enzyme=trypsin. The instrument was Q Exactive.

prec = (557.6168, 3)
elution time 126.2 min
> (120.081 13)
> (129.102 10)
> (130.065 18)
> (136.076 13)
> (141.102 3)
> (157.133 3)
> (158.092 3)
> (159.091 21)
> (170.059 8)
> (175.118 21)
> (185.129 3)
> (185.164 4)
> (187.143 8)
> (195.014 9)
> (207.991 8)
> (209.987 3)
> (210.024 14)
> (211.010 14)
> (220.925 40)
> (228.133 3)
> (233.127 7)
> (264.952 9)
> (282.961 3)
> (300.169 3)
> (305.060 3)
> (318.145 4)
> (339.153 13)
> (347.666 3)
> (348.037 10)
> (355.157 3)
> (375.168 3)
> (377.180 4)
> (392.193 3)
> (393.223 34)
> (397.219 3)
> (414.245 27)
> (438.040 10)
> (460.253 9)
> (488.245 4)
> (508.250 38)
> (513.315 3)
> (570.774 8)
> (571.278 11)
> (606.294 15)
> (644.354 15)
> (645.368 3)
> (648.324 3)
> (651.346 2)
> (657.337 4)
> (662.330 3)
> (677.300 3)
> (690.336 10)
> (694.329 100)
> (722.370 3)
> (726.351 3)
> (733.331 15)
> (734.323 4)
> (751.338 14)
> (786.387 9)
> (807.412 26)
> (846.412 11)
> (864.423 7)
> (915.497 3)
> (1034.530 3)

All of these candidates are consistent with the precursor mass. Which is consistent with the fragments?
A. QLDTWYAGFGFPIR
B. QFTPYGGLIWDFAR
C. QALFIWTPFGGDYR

Answer B: QFTPYGGLIWDFAR. b and y ions matched in the spectrum: 2 for A, 9 for B and 3 for C.

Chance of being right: 0.99
Peaks accounted for: 120.081 = imm F | 136.076 = imm Y | 158.092 = y1-17 | 159.091 = imm W | 175.118 = y1 | 228.133 = int. GGL | 300.169 = int. IW | 318.145 = int. PYG | 339.153 = y5-17^2 | 347.666 = y5^2 | 375.168 = int. PYGG | 377.180 = b3 | 393.223 = y3 | 488.245 = int. PYGGL | 508.250 = y4 | 733.331 = b7-18 | 751.338 = b7 | 807.412 = y6 | 846.412 = b8-18 | 864.423 = b8 | 1034.530 = y9